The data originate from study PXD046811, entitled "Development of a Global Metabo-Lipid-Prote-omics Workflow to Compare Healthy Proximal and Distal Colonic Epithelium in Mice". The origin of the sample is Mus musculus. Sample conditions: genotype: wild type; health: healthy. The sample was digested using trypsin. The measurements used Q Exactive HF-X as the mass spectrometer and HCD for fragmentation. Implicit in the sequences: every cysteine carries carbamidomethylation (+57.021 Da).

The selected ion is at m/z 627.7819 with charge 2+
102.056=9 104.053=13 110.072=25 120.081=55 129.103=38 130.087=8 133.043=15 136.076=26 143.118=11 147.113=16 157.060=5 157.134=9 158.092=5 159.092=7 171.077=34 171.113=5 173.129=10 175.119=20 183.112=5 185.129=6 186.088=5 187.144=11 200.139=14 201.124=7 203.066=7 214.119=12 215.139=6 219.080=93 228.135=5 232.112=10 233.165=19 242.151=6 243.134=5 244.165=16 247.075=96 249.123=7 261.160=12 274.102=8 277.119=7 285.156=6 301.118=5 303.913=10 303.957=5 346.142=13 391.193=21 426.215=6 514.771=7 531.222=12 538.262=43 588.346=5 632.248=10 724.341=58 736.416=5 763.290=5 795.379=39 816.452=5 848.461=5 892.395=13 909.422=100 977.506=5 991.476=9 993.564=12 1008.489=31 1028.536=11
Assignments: 175.119 [y1 +R], 391.193 [y3 +SE], 538.262 [y4 +F], 724.341 [y5 +W], 795.379 [y6 +A], 909.422 [y7 +N], 1008.489 [y8 +V], 247.075 [b2 +DM], 346.142 [b3 +V], 531.222 [b5 +NA], 158.092 [y1-NH3], 892.395 [y7-NH3], 219.080 [a2], 186.088 [internal NA], 214.119 [internal VN], 285.156 [internal VNA], 102.056 [Imm-E], 104.053 [Imm-M], 120.081 [Imm-F], 159.092 [Imm-W]
First choice: DMVNAWFSER
Est. probability: 99%
Mods: none | Molecular formula: C55H79N15O17S | Precursor mass error: -0.5 ppm | Share of listed intensity explained: 59% | From protein: cGMP-specific 3',5'-cyclic phosphodiesterase (Pde5a, Q8CG03) | Location: 42-51 | Organism: Mus musculus | Precursor neutral mass: 1253.549 Da